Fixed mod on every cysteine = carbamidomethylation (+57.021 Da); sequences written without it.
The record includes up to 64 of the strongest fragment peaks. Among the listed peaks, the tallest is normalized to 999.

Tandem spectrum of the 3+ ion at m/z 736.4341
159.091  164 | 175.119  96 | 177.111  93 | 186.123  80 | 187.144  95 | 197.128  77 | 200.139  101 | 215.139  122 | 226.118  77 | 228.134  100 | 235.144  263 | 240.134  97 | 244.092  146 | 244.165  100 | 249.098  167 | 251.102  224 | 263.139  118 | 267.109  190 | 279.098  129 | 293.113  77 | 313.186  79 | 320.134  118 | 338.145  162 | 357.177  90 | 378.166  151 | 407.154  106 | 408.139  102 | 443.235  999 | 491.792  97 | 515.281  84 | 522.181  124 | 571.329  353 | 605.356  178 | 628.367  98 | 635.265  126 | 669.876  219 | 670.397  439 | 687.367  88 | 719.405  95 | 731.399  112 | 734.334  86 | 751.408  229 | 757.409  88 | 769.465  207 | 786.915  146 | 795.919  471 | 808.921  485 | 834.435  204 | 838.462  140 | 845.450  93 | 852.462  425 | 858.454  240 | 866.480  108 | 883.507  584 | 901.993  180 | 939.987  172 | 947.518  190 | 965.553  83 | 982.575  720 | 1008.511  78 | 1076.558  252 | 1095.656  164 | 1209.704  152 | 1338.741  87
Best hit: unknown
Precursor neutral mass: 2206.280 Da

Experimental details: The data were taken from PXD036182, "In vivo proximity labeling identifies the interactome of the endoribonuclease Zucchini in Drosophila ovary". The specimen is from Drosophila melanogaster. Recorded for this sample: material: ovary; extract: streptavidin-enriched biotinylated peptides. Digestion: trypsin. These are HCD spectra acquired on Orbitrap Eclipse.